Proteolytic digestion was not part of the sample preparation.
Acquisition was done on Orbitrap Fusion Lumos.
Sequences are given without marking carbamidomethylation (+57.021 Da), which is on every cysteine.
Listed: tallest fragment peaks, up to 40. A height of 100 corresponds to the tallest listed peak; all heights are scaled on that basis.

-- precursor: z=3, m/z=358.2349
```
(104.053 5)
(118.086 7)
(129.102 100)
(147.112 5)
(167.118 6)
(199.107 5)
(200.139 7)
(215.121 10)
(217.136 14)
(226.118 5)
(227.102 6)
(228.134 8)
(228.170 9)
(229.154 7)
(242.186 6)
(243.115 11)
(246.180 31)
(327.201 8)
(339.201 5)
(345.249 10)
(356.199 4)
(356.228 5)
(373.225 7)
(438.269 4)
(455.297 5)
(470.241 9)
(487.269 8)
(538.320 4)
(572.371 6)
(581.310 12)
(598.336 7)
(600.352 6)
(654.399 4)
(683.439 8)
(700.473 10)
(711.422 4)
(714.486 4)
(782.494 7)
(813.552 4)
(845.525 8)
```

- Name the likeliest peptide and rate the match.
    KMLKNLVKV (prob. 99%)

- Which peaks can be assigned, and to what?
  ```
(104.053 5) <imm M>
(118.086 7) <y1>
(129.102 100) <unknown>
(147.112 5) <unknown>
(167.118 6) <unknown>
(199.107 5) <unknown>
(200.139 7) <unknown>
(215.121 10) <unknown>
(217.136 14) <unknown>
(226.118 5) <unknown>
(227.102 6) <unknown>
(228.134 8) <unknown>
(228.170 9) <y2-H2O>
(229.154 7) <y2-NH3>
(242.186 6) <unknown>
(243.115 11) <b2-NH3>
(246.180 31) <y2>
(327.201 8) <internal NLV>
(339.201 5) <unknown>
(345.249 10) <y3>
(356.199 4) <b3-NH3>
(356.228 5) <internal LKN>
(373.225 7) <b3>
(438.269 4) <unknown>
(455.297 5) <internal KNLV>
(470.241 9) <unknown>
(487.269 8) <internal MLKN>
(538.320 4) <unknown>
(572.371 6) <y5>
(581.310 12) <unknown>
(598.336 7) <b5-NH3>
(600.352 6) <unknown>
(654.399 4) <unknown>
(683.439 8) <y6-NH3>
(700.473 10) <y6>
(711.422 4) <b6-NH3>
(714.486 4) <unknown>
(782.494 7) <unknown>
(813.552 4) <y7>
(845.525 8) <unknown>
```

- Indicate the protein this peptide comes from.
  Tumor necrosis factor alpha-induced protein 8-like protein 1 (TNFAIP8L1, Q8WVP5, Homo sapiens), residues 58 to 66.